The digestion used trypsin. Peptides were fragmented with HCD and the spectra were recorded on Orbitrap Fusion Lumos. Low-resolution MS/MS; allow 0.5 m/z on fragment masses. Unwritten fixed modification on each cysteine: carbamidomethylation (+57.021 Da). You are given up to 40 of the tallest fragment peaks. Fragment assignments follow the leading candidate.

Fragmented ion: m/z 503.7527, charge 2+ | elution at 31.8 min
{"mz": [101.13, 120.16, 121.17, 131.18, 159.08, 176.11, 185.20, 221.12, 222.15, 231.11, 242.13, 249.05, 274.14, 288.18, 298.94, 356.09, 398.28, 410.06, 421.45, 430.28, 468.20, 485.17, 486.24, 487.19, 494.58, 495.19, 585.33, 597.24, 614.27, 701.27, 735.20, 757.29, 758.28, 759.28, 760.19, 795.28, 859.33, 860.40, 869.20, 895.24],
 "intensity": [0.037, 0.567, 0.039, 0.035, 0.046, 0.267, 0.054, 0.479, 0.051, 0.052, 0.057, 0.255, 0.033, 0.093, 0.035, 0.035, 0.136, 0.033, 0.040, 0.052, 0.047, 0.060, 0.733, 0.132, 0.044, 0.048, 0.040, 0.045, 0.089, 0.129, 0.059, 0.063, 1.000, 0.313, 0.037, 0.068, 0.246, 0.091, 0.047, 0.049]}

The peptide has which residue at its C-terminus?
Arginine, R.

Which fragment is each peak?
| m/z | ion |
|---|---|
| 185.20 | y1 |
| 242.13 | y2 |
| 486.24 | y4 |
| 614.27 | y5 |
| 701.27 | y6 |
| 758.28 | y7 |
| 859.33 | y8 |
| 430.28 | y8++ |
| 249.05 | b2 |
| 468.20 | y4-H2O |
| 597.24 | y5-NH3 |
| 231.11 | b2-H2O |
| 288.18 | b3-H2O |
| 221.12 | a2 |
| 487.19 | y4 isotope |
| 759.28 | y7 isotope |
| 860.40 | y8 isotope |

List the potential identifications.
FTGSQPFGR(+10) [secure, 99%]

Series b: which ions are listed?
b2.

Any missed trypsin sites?
None.

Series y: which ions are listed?
y1, y2, y4, y5, y6, y7 and y8.